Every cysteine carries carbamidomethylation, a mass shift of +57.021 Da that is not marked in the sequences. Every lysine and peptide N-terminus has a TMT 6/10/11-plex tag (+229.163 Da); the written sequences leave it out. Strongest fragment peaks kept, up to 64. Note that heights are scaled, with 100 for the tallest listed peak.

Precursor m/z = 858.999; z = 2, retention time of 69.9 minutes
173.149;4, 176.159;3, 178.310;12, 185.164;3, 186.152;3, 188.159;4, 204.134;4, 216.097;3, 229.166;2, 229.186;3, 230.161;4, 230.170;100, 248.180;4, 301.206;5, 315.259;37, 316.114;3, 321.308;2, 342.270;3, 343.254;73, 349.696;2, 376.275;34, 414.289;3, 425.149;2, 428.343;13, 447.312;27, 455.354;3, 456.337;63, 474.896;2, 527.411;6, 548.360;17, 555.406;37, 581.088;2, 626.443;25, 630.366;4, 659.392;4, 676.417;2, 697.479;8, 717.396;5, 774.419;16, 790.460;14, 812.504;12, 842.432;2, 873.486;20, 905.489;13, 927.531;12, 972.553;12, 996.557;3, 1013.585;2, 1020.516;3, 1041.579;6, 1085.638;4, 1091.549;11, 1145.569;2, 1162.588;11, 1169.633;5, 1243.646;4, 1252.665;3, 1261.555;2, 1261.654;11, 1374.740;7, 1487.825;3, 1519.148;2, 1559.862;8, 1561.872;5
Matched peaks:
ion	m/z
y1 +K	376.28
y2 +A	447.31
y3 +T	548.36
y4 +Q	676.42
y5 +N	790.46
y6 +D	905.49
y7 +D	1020.52
y8 +A	1091.55
y9 +A	1162.59
y10 +V	1261.65
y11 +I	1374.74
b1 +L	343.25
b2 +I	456.34
b3 +V	555.41
b4 +A	626.44
b5 +A	697.48
b6 +D	812.50
b7 +D	927.53
b8 +N	1041.58
b9 +Q	1169.63
y4-NH3	659.39
y9-NH3	1145.57
y10-H2O	1243.65
b10-H2O	1252.67
a1	315.26
a2	428.34
a3	527.41
a8	1013.59
cleaved tag	230.17
ID: LIVAADDNQTAK, confident, 99%
Monoisotopic mass: 1715.9823 Da | Backbone bonds with an ion: 11 of 11 | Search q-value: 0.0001 | Protein match: Sucrase-isomaltase, intestinal (Sis, F8VQM5) | Residues: 1701-1712 | Neutral mass: 1715.983 Da | Residues the ladder does not order: none

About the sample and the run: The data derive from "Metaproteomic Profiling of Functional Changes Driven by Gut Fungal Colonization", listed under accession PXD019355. Origin (species): Mus musculus. Conditions of this sample: material: jejunal tissue. Proteolytic enzyme: trypsin. The mass spectrometer used was Orbitrap Fusion Lumos, with HCD as the fragmentation method.